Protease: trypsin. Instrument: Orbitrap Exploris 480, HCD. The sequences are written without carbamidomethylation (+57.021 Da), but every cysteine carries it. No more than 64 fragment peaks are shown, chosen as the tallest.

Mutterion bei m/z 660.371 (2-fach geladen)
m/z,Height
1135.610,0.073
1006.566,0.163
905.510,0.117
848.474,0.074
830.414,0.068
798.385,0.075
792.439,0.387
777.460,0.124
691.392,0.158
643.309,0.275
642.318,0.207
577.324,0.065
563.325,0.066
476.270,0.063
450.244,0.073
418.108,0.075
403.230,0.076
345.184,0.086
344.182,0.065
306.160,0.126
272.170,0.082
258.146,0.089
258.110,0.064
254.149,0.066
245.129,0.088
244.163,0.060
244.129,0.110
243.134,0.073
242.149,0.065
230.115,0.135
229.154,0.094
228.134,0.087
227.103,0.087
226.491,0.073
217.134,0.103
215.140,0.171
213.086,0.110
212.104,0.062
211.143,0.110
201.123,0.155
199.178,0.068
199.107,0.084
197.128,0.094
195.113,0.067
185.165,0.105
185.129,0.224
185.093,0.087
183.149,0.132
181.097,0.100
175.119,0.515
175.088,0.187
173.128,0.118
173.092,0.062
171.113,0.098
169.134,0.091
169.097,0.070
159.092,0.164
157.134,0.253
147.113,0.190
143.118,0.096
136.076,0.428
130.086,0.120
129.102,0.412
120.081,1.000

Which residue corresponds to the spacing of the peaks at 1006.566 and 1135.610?
The two peaks differ by 129.044; this matches glutamate (E), residue mass 129.043.

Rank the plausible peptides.
ALETLTGALFQR 0.99

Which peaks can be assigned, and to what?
[(120.081, "imm. F"), (175.119, "y_1"), (792.439, "y_7"), (157.134, "a_2"), (185.129, "b_2"), (1006.566, "y_9"), (691.392, "y_6"), (230.115, "TGA internal"), (905.510, "y_8"), (450.244, "y_3"), (1135.610, "y_10"), (563.325, "y_4"), (344.182, "LET internal"), (242.149, "GAL internal"), (212.104, "TGA-H2O internal")]

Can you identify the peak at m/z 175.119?
The peak at m/z 175.119 is y_1: the last residue (R), charge 1+.

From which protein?
H/ACA ribonucleoprotein complex subunit CBF5 (CBF5, A0ABP0D611, Sporothrix eucalyptigena), residues 144 to 155; it is shared, with other genes numbering 1.

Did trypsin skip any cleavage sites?
The peptide contains none.

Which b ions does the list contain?
b2.